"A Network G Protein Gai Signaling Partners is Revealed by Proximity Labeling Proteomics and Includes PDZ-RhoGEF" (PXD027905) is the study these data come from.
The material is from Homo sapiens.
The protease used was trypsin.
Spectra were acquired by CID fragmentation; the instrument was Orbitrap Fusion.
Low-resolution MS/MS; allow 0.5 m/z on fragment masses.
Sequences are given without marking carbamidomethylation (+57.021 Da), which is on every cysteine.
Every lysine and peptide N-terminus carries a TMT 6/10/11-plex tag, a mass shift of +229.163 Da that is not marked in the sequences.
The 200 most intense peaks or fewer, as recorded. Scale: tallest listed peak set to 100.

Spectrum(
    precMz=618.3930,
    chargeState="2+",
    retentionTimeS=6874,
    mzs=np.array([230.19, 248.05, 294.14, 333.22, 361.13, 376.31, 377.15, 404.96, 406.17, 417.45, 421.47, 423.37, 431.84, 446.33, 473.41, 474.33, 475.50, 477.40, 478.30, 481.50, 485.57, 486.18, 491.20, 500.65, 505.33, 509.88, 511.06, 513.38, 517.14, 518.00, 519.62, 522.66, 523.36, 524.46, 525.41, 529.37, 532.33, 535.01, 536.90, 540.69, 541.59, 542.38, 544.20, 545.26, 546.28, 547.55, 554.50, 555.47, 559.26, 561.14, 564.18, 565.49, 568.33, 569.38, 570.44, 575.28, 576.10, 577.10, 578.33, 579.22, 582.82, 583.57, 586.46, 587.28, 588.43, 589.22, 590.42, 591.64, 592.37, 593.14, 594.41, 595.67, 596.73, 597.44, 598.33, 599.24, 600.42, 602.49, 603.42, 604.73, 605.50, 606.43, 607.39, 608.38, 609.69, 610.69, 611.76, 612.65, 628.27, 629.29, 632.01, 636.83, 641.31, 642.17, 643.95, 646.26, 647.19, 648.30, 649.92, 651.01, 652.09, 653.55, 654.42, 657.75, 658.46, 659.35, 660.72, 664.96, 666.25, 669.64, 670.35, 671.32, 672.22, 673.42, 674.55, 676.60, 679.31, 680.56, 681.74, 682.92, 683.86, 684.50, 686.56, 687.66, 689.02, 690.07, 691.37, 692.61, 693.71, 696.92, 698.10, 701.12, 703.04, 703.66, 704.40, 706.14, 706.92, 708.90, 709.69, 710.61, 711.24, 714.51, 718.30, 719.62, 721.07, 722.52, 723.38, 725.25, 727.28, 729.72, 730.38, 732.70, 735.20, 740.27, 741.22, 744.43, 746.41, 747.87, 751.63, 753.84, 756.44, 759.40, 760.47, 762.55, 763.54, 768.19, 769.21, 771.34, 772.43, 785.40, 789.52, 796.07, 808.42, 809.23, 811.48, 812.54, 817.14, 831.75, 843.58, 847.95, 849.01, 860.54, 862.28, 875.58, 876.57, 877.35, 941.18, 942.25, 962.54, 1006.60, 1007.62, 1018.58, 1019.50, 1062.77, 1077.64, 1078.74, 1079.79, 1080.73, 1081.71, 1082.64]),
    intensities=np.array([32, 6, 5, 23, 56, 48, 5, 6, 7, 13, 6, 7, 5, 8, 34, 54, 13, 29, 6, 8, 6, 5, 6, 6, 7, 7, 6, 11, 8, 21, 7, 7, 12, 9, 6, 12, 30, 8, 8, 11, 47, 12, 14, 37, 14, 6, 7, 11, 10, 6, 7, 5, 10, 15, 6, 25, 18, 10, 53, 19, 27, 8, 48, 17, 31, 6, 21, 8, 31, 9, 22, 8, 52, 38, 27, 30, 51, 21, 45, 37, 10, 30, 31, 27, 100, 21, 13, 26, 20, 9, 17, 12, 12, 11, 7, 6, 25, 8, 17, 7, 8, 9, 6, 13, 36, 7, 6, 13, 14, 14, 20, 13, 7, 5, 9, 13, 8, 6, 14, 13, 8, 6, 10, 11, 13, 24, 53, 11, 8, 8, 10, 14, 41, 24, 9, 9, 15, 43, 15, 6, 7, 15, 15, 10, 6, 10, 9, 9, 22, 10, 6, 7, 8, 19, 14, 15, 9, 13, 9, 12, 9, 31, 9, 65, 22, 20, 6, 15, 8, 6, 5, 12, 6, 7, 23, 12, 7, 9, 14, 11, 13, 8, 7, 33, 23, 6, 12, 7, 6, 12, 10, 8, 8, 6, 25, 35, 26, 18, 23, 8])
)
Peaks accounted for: 333.22 -> a(1), 361.13 -> b(1), 376.31 -> y(1), 377.15 -> y(1) M+1, 446.33 -> a(2), 474.33 -> b(2), 475.50 -> b(2) M+1, 477.40 -> y(2), 478.30 -> y(2) M+1, 545.26 -> b(3), 546.28 -> b(3) M+1, 578.33 -> y(3), 579.22 -> y(3) M+1, 609.69 -> precursor-18(2+), 658.46 -> b(4), 659.35 -> b(4) M+1, 691.37 -> y(4), 759.40 -> b(5), 760.47 -> b(5) M+1, 762.55 -> y(5), 763.54 -> y(5) M+1, 860.54 -> b(6), 875.58 -> y(6), 876.57 -> y(6) M+1
Leading candidate: MIALTTK [near certain]
Mods: only the fixed ones
Cleavages seen: 6 of 6
Protein: Inhibitor of Bruton tyrosine kinase (IBTK, Q9P2D0)
Residues: 1160-1166
Organism: Homo sapiens
Residues whose order the peaks leave open: none